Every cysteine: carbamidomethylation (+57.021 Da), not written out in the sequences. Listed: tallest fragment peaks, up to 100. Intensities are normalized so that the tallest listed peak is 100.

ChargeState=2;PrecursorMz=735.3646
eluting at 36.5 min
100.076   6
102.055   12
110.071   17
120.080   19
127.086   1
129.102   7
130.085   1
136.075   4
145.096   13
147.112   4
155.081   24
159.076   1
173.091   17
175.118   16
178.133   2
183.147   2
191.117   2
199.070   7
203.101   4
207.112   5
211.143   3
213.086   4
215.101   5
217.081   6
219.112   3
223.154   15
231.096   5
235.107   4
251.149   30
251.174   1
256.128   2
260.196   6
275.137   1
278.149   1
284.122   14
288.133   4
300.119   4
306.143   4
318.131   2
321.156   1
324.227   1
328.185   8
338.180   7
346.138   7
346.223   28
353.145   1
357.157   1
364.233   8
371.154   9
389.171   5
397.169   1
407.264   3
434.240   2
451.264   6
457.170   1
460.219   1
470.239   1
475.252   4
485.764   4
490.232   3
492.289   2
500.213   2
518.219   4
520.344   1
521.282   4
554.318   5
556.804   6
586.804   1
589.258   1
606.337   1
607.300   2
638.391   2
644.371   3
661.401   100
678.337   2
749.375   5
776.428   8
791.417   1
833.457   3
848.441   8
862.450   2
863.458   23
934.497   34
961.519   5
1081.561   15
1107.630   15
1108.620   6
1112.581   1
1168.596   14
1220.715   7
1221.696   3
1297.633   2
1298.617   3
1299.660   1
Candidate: ATESFASDPILYR [99%]
PTMs: none
Calculated monoisotopic mass: 1468.7198 Da
Precursor error: -3.5 ppm
Explained intensity: 60%
Precursor neutral mass: 1468.715 Da
Residues the ladder does not order: A1-T2, P9-I10
Identified fragments:
102.055,imm E
120.080,imm F
136.075,imm Y
145.096,a2
155.081,b2-H2O
159.076,int AS
173.091,b2
175.118,y1
183.147,int PI-CO
191.117,int FA-CO
199.070,int ES-H2O
203.101,int TE-CO
207.112,int SF-CO
211.143,int PI
213.086,int DP
217.081,int ES
219.112,int FA
231.096,int TE
235.107,int SF
284.122,b3-H2O
288.133,int SFA-H2O
300.119,int SDP
306.143,int SFA
318.131,int TES
321.156,y2-NH3
324.227,int PIL
338.180,y2
371.154,b4-H2O
434.240,y3-NH3
451.264,y3
518.219,b5-H2O
589.258,b6-H2O
644.371,y5-NH3
661.401,y5
776.428,y6
863.458,y7
934.497,y8
1081.561,y9
1168.596,y10
1297.633,y11
Likely interfering peptide: HLLPCVIHAAVLK, charge 2, m/z 735.93; its peaks: y1 147.112, b2 251.149, y2 260.196, b3 364.233, y6 638.391, y10 1107.630, y11 1220.715

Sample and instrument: The sample analysed here came from Homo sapiens. Frag. method: HCD.